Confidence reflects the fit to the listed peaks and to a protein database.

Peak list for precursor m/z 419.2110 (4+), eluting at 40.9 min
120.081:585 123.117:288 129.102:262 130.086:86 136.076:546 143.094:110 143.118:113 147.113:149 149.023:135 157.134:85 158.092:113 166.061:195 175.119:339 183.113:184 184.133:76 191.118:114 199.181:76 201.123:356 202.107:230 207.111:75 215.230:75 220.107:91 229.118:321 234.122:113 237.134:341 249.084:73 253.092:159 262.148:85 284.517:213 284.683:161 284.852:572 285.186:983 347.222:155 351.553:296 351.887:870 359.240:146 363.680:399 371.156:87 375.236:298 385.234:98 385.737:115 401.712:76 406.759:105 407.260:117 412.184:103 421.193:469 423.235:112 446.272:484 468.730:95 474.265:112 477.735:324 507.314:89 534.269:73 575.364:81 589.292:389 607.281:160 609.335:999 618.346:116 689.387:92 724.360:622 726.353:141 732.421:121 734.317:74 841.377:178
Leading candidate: VHPDTGLIDHDDLAR
Estimated confidence: 0.99
Also possible: n/a
Formula: C71H112N22O25 | Calculated mass: 1672.8169 Da | Error: -1.2 ppm | Explained intensity: 23% | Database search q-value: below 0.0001 | Organism: Ectocarpus siliculosus | Neutral mass: 1672.815 Da | Order not fixed by the main ion series: V1-H2, P3-G6, L13-A14
Interpreted peaks:
mz,ion
175.119,y1
359.240,y3
474.265,y4
589.292,y5
726.353,y6
363.680,y6++
841.377,y7
421.193,y7++
477.735,y8++
534.269,y9++
237.134,b2
607.281,b6
158.092,y1-NH3
412.184,y7-H2O++
468.730,y8-H2O++
371.156,int(PDTG)
Likely interfering peptide: LDYALSR [z=2] - b2 229.118, y3 375.236, y4 446.272, y5 609.335, y6 724.360

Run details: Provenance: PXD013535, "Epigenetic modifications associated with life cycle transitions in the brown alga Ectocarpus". The material is from Ectocarpus siliculosus. Conditions of this sample: strain: Ec32; material: histones from isolated nuclei; extract: acid-extracted histones, SDS-PAGE gel band, protease digest. Digestion enzyme: trypsin. Spectra from Q Exactive HF-X, fragmentation method HCD.